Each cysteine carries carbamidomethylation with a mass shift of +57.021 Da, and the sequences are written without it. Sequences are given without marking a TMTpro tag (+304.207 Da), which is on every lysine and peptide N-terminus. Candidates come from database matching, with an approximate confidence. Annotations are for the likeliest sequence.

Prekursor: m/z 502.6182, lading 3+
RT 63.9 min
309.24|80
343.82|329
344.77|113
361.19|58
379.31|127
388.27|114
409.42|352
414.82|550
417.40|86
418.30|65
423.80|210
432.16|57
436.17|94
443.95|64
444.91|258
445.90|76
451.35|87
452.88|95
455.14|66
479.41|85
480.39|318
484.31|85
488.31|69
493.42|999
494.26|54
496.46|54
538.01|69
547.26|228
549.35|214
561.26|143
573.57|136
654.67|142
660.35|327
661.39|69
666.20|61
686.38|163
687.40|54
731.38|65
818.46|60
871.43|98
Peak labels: y2 = 361.19, b5-18^2 = 379.31, b5^2 = 388.27, y7^2 = 409.42, b6-18^2 = 414.82, b6^2 = 423.80, y3 = 432.16, b7^2 = 480.39, b8^2 = 538.01, y4 = 547.26, b9^2 = 573.57, y5 = 660.35, y5 13C = 661.39, y6 = 731.38, y7 = 818.46
Peptide call: ALQASALN(+0.98)AWR 99%
Modifications: deamidation on N8 | Precursor error: +0.3 ppm | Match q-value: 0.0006 | From protein: Fructose-bisphosphate aldolase C (ALDOC, P09972) | Position in protein: 305-315 | Precursor neutral mass: 1504.833 Da | Stretches of unproven order: A1-A4, W10-R11

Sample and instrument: Taxon: Homo sapiens. Enzyme: trypsin. The fragmentation method was CID, and the measurements were made on Orbitrap Eclipse. Low-resolution MS/MS; allow 0.5 m/z on fragment masses.